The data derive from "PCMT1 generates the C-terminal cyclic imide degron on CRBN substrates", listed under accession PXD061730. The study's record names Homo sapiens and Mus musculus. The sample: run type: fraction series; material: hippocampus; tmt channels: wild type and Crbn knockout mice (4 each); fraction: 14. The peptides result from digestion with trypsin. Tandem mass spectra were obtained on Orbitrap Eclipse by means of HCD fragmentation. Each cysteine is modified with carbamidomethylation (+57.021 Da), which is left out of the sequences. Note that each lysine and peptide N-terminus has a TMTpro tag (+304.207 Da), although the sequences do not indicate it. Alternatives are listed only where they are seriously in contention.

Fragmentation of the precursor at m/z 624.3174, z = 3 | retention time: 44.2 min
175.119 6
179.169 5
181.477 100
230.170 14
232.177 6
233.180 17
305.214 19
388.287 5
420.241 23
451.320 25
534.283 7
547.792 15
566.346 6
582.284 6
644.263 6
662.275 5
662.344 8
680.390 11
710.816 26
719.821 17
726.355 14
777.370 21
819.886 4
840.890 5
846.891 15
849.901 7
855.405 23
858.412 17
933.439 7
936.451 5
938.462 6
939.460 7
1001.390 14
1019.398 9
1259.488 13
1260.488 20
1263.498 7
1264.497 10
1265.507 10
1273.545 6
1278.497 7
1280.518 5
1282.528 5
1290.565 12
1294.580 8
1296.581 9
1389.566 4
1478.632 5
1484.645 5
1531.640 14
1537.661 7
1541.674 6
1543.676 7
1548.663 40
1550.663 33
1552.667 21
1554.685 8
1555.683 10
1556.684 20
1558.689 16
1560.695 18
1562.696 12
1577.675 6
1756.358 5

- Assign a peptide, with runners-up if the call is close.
  DNQDREENDK (prob. 99%)

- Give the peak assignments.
  b9++	710.816
y1	451.320
b1	420.241
b4	777.370
intact tag	305.214
y6++	547.792
y9++	726.355
y3	680.390
b3	662.344
b2	534.283
y2	566.346

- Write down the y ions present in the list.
  y1, y2, y3, y6 and y9.

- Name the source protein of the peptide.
  Eukaryotic translation initiation factor 3 subunit A (EIF3A, Q14152, Homo sapiens), residues 1212 to 1221 (not unique: other genes encoding it, 1).